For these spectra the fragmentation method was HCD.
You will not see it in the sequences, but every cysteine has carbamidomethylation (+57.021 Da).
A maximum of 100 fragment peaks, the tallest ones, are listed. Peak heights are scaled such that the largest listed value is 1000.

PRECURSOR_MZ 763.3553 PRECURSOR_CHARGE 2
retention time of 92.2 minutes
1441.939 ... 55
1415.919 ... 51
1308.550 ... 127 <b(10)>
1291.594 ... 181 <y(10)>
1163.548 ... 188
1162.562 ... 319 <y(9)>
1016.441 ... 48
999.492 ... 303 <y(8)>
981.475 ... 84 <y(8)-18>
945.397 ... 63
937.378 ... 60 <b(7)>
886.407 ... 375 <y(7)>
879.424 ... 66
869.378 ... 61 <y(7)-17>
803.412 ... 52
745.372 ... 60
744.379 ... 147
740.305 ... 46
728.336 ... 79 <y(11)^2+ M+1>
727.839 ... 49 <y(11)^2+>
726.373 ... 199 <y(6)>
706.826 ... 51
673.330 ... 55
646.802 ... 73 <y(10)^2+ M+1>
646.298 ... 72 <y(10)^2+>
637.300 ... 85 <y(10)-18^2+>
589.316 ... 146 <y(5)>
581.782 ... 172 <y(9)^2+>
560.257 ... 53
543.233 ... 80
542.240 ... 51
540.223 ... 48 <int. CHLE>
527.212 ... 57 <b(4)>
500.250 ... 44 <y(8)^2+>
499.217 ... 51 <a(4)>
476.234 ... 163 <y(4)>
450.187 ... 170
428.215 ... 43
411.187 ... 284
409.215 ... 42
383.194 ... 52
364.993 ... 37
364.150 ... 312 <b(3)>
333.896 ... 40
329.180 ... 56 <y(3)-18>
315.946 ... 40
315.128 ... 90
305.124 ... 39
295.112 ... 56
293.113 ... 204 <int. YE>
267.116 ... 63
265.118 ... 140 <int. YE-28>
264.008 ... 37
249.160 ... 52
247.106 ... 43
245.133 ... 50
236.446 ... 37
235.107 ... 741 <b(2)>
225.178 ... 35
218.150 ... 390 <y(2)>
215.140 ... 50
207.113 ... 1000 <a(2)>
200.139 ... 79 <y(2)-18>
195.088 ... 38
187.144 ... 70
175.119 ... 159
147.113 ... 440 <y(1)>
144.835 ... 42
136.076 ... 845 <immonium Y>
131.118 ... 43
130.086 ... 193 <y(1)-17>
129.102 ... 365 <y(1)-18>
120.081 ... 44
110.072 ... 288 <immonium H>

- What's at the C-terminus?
  That is lysine (K).

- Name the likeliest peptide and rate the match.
  #1 AYEYLCHLEEAK | 99%